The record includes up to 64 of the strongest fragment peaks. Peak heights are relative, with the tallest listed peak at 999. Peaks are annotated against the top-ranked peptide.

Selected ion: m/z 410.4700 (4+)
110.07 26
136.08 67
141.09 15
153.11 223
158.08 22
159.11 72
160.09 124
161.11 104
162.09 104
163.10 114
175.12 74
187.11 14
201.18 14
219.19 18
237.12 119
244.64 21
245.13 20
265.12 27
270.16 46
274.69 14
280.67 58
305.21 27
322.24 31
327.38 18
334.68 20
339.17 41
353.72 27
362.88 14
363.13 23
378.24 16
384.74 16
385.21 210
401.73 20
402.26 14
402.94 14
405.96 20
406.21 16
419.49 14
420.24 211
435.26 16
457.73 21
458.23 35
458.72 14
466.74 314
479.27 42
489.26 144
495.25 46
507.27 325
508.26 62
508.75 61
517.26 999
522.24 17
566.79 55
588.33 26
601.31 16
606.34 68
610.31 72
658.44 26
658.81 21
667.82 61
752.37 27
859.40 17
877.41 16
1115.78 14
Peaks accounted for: [(175.12, "y1"), (270.16, "y4(2+)"), (334.68, "y5(2+)"), (385.21, "y6(2+)"), (466.74, "y7(2+)"), (517.26, "y8(2+)"), (566.79, "y9(2+)"), (610.31, "y10(2+)"), (420.24, "b1"), (507.27, "b2"), (606.34, "b3"), (752.37, "y6-NH3"), (457.73, "y7-H2O(2+)"), (458.23, "y7-NH3(2+)"), (489.26, "b2-H2O"), (588.33, "b3-H2O"), (479.27, "a2"), (405.96, "precursor-H2O(4+)"), (159.11, "SV-CO internal"), (187.11, "SV internal"), (237.12, "TY-CO internal"), (265.12, "TY internal"), (110.07, "immonium H"), (136.08, "immonium Y"), (305.21, "cleaved tag"), (406.21, "precursor-H2O(4+) M+1")]
ID: [iTRAQ8plex]-DSVTYTEHARR
Confidence: 90%
Mods: an iTRAQ 8-plex tag on the N-terminus | Calculated monoisotopic mass: 1637.8428 Da | Matched intensity: 67% | Bond coverage: 8 of 10 | Order taken from the database: H8-R10

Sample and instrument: Organism(s): Phaeodactylum tricornutum. Data acquired on LTQ Orbitrap Velos.